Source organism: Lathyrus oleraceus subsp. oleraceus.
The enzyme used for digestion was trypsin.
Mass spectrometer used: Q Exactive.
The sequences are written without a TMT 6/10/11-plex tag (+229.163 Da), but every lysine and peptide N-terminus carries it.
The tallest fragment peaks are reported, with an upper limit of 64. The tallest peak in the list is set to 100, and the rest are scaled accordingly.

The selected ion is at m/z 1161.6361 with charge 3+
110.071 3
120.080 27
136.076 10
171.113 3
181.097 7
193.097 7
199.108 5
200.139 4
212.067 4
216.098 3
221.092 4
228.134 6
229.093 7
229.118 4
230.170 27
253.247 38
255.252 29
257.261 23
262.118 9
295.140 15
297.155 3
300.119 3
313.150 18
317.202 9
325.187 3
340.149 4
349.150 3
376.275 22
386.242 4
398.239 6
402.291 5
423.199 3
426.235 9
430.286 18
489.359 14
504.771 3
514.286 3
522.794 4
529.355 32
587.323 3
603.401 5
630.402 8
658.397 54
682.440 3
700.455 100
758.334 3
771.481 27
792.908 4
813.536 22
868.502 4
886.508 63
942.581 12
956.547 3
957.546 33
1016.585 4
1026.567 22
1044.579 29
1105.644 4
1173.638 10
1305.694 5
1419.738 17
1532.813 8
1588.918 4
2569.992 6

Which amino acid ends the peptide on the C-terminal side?
K = lysine.

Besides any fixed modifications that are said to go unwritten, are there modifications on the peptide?
No modification to report.

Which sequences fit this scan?
  SLVELDASFNNLSYLPTNIGYELPNLK	0.99

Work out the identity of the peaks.
* 376.28 = y1 +K
* 489.36 = y2 +L
* 603.40 = y3 +N
* 700.46 = y4 +P
* 813.54 = y5 +L
* 942.58 = y6 +E
* 1105.64 = y7 +Y
* 317.20 = b1 +S
* 430.29 = b2 +L
* 529.36 = b3 +V
* 658.40 = b4 +E
* 771.48 = b5 +L
* 886.51 = b6 +D
* 957.55 = b7 +A
* 1044.58 = b8 +S
* 1305.69 = b10 +FN
* 1419.74 = b11 +N
* 1532.81 = b12 +L
* 682.44 = y4-H2O
* 868.50 = b6-H2O
* 1026.57 = b8-H2O
* 1173.64 = b9-H2O
* 402.29 = a2
* 630.40 = a4
* 1016.59 = a8
* 171.11 = IG internal
* 181.10 = PT-H2O internal
* 193.10 = GY-CO internal
* 199.11 = PT internal
* 200.14 = NL-CO internal
* 216.10 = TN internal
* 221.09 = GY internal
* 228.13 = NL internal
* 229.09 = NN internal
* 229.12 = VE internal
* 262.12 = FN internal
* 295.14 = PTN-H2O internal
* 313.15 = PTN internal
* 325.19 = LPN internal
* 349.15 = SFN internal
* 426.24 = LPTN internal
* 120.08 = imm F
* 136.08 = imm Y
* 230.17 = intact tag